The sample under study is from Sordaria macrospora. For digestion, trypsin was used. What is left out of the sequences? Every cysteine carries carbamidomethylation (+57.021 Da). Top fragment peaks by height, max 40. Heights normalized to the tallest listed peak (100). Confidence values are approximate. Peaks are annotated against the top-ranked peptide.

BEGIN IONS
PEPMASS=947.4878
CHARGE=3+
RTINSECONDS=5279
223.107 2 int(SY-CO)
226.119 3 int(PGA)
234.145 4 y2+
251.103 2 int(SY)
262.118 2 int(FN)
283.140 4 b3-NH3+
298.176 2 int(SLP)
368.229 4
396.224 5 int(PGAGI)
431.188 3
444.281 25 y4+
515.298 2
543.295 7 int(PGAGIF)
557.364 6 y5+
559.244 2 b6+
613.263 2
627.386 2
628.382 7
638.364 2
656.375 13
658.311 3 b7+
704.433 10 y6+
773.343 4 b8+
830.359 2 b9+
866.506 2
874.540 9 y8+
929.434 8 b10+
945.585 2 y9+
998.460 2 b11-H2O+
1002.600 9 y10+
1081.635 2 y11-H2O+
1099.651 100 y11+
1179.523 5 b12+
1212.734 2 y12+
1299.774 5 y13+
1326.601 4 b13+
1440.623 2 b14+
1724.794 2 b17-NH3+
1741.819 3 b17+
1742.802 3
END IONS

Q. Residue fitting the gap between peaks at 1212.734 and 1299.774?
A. A gap of 87.040 fits serine (S), residue mass 87.032.

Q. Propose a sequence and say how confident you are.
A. GKNSGDVDGVSYFNTSLPGAGIFLPLSK
P(correct): 99%

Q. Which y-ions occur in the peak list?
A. y2, y4, y5, y6, y8, y9, y10, y11, y12 and y13.

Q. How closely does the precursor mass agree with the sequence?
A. Theory gives m/z 947.4870; the error is then +0.8 ppm.

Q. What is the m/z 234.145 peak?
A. Peak m/z 234.145 -> y2+: the last 2 residues (SK), charge 1+.